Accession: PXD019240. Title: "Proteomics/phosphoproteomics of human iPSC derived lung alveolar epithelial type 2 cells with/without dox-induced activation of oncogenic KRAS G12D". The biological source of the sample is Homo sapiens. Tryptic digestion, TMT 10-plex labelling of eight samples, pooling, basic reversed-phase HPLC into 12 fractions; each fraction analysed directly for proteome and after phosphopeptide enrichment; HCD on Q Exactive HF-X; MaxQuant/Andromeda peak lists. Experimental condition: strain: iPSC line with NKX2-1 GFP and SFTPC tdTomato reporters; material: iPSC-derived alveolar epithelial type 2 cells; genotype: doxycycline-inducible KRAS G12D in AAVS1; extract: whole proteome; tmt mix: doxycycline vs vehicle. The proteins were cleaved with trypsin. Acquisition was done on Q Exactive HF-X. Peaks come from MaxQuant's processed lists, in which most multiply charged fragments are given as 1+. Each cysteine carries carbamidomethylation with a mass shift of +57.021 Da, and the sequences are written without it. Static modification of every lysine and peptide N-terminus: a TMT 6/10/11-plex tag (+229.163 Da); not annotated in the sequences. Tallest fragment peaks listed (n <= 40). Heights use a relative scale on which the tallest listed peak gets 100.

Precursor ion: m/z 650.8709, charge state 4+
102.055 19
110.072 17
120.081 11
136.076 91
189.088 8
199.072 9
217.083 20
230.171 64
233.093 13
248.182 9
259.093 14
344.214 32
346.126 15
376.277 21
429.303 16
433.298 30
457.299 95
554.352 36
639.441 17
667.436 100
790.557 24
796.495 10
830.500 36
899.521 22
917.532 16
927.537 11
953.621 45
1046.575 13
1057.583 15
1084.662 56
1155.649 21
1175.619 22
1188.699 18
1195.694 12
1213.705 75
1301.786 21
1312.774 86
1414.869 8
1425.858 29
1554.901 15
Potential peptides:
1. NLPIYSEEIVEMYKGK (confidence 99%)
Molecular formula: C111[13C]12H197N22[15N]3O33S
Theoretical neutral mass: 2599.4540 Da
Error: +0.2 ppm
Intensity explained: 87%
Source protein: Myosin-9 (MYH9, P35579)
Position in protein: 126-141
Species: Homo sapiens
Stretches of unproven order: none
Peak annotations: 376.277 [y1] | 433.298 [y2] | 790.557 [y3] | 953.621 [y4] | 1084.662 [y5] | 1213.705 [y6] | 1312.774 [y7] | 1425.858 [y8] | 1554.901 [y9] | 344.214 [b1] | 457.299 [b2] | 554.352 [b3] | 667.436 [b4] | 830.500 [b5] | 917.532 [b6] | 1046.575 [b7] | 1175.619 [b8] | 1195.694 [y6-H2O] | 899.521 [b6-H2O] | 429.303 [a2] | 639.441 [a4] | 189.088 [int(SE-CO)] | 199.072 [int(SE-H2O)] | 217.083 [int(SE)] | 259.093 [int(EE)] | 346.126 [int(SEE)] | 102.055 [Imm-E] | 136.076 [Imm-Y] | 230.171 [whole tag]